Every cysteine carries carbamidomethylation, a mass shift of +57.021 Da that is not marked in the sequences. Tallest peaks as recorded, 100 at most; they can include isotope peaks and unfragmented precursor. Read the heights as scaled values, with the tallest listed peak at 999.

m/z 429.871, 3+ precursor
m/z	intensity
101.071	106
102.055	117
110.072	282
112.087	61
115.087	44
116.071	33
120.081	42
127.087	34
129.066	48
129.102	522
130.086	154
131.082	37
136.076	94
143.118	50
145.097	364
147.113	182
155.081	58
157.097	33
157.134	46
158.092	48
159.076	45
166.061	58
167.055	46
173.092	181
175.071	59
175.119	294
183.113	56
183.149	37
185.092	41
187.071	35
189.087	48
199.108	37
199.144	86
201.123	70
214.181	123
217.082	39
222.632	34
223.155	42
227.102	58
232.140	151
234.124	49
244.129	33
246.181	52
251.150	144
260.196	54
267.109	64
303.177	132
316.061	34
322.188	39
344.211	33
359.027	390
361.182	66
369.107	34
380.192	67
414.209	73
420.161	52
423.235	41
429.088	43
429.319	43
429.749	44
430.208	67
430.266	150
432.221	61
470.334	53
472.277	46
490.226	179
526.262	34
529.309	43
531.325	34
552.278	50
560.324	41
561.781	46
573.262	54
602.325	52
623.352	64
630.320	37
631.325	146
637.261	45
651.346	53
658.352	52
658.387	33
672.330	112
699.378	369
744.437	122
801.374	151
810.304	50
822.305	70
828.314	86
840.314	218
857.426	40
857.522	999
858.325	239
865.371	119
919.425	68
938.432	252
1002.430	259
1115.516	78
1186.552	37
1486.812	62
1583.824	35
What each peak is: [(175.119, "y(1)"), (232.140, "y(2)"), (361.182, "y(3)"), (490.226, "y(4)"), (637.261, "y(5)"), (865.371, "y(7)"), (1002.430, "y(8)"), (1115.516, "y(9)"), (1186.552, "y(10)"), (173.092, "b(2)"), (423.235, "b(4)"), (552.278, "b(5)"), (651.346, "b(6)"), (158.092, "y(1)-NH3"), (573.262, "y(5)-CH4SO"), (672.330, "y(6)-CH4SO"), (801.374, "y(7)-CH4SO"), (938.432, "y(8)-CH4SO"), (155.081, "b(2)-H2O"), (145.097, "a(2)"), (623.352, "a(6)"), (322.188, "int. AIH"), (380.192, "int. IHE"), (102.055, "E immonium"), (110.072, "H immonium"), (112.087, "R-NH3 immonium")]
Candidate: TAIHEVM(+15.99)EQ(+0.98)GR
Certainty: very high
Mods: oxidation on M7 and deamidation on Q9
Chemical formula: C52H86N16O20S
Cleavages seen: 10 of 10
Organism: Homo sapiens
Precursor neutral mass: 1286.591 Da
Order taken from the database: none

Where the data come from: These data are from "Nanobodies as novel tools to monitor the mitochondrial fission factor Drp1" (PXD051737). In terms of species, the sample is from Homo sapiens. Experimental condition: strain: U2OS; material: cell lysate pull-down (bound fraction); extract: nanotrap immunoprecipitation. The peptides come from proteins digested with trypsin. Run on Q Exactive HF. Fragment m/z values are singly charged equivalents where a charge could be assigned, and as recorded otherwise.